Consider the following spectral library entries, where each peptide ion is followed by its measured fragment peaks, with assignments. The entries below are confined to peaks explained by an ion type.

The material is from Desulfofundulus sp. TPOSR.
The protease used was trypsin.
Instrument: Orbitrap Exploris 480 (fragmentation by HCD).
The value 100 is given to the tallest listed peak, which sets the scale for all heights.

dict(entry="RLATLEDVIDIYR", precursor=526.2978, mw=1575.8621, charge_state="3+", mz=[175.121,201.125,229.120,321.158,338.183,340.196,341.231,342.203,442.282,451.268,555.363,566.296,679.381,898.503], ab=[14.0,12.3,6.9,7.5,9.3,4.4,4.4,3.5,22.5,32.4,14.7,100.0,92.5,39.1], label=["y1","internal ID-28","internal ID","y2-17","y2","y5(2+)","b3","internal IDI","b4","y3","b5","y4","y5","b8"])
ID confidence: firm

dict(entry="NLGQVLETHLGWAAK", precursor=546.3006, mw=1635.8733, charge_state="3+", mz=[129.103,147.114,200.140,228.137,285.158,532.293,563.308,612.844,645.379,705.387,782.436,883.490,1012.527,1125.617,1224.675], ab=[31.9,20.9,100.0,20.1,27.1,22.5,21.1,18.5,17.8,33.2,15.8,15.8,24.6,23.3,13.1], label=["y1-18","y1","a2","b2","b3","y5","y10(2+)","y11(2+)","y6","y13(2+)","y7","y8","y9","y10","y11"])
ID confidence: firm

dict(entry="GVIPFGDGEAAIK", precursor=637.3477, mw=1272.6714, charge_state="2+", mz=[102.056,120.081,129.103,147.114,157.098,270.184,502.759,559.302,588.336,760.390,907.456,996.495,1004.513], ab=[16.9,24.3,49.0,13.5,13.6,12.8,97.1,12.6,10.3,44.9,37.4,17.0,100.0], label=["immonium E","immonium F","a2","y1","b2","b3","y10(2+)","y11(2+)","y6","y8","y9","b11-18","y10"])
ID confidence: firm

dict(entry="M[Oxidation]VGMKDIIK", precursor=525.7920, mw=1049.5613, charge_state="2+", mz=[129.103,130.087,147.114,219.117,247.113,260.199,304.134,373.283,402.737,432.192,452.274,470.297,488.315,493.792,517.281,614.303,616.408,678.295,727.383,747.443,763.389,791.382,804.469,840.473,903.537,904.472], ab=[41.2,29.9,64.7,84.9,19.4,15.7,14.6,12.8,9.6,8.7,7.6,8.8,9.1,61.7,7.5,5.9,10.2,20.0,12.3,8.8,8.8,36.0,100.0,12.9,14.2,13.7], label=["y1-18","y1-17","y1","a2","b2","y2","b3","y3","y7(2+)","internal GMKD","y8(2+)","y4-18","y4","parent-64(2+)","parent-17(2+)","b6-64","y5","b6","b7-64","y6","a7","b7","y7","b8-64","y8","b8"])
ID confidence: firm

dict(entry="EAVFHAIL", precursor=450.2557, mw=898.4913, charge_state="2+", mz=[102.056,110.072,120.081,132.103,173.093,183.077,201.088,209.105,245.187,257.142,282.147,285.136,322.191,356.174,453.285,455.243,469.259,566.275,584.290,600.354,627.331,637.312,655.323,699.422,750.399], ab=[12.8,16.7,12.5,78.1,28.8,22.2,16.6,14.3,6.0,4.0,8.4,33.3,4.7,38.3,10.5,30.4,12.6,71.2,4.9,16.3,4.4,100.0,16.6,8.1,28.9], label=["a1","immonium H","immonium F","y1","a2","b2-18","b2","internal HA","y2","internal FH-28","b3-18","internal FH","internal HAI","internal FHA","y4","internal AVFH","internal FHAI","b5-18","b5","y5","a6","b6-18","b6","y6","b7-18"])
ID confidence: firm